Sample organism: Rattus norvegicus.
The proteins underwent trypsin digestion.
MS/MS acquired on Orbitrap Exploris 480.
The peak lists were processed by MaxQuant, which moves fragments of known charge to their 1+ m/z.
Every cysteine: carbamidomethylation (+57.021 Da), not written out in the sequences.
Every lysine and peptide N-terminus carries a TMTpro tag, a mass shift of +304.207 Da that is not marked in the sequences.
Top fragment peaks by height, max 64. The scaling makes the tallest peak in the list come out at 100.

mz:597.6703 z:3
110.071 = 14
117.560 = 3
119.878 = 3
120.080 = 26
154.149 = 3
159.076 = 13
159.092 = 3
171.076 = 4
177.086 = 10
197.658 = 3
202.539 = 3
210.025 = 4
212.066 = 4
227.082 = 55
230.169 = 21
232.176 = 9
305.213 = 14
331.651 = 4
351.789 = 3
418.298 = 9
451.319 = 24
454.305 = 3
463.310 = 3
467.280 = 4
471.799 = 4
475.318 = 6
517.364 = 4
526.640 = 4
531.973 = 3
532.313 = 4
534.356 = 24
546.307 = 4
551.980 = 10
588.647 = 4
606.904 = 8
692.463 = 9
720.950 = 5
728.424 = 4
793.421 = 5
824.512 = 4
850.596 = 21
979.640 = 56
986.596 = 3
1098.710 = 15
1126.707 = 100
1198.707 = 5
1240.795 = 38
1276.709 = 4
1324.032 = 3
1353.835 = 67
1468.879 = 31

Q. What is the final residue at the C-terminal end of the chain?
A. Alanine, i.e. A.

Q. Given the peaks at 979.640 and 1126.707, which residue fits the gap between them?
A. The peaks are 147.067 apart, matching phenylalanine (F) with residue mass 147.068.

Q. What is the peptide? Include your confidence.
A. LKEFLNNM[+15.9949]SA, firm

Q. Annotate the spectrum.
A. {"y2": 177.086, "b1": 418.298, "b2": 850.596, "b3": 979.640, "b4": 1126.707, "b6": 1353.835, "y2-H2O": 159.076, "a4": 1098.710, "imm F": 120.080, "intact tag": 305.213}

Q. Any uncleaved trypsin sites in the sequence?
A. The count is 1, after K2.

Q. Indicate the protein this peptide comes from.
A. Lysophospholipase D GDPD1 (Gdpd1, Q0VGK4), residues 305 to 314.

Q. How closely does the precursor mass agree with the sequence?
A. Theoretical m/z 597.6704; mass error -0.2 ppm.